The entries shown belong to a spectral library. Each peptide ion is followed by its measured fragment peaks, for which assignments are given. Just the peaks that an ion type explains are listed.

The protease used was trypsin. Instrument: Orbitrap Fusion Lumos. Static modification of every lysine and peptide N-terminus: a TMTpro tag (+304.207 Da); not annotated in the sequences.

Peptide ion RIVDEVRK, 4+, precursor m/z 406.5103
231.16 13 b1^2
305.21 57 tag ion
353.75 77 y3^2
394.75 100 b4^2
451.32 41 y1
459.27 67 b5^2
525.32 24 y6^2
557.37 22 b2-17
581.86 13 y7^2
590.39 14 y2-17
917.54 5 b5
Conf.: firm, 98%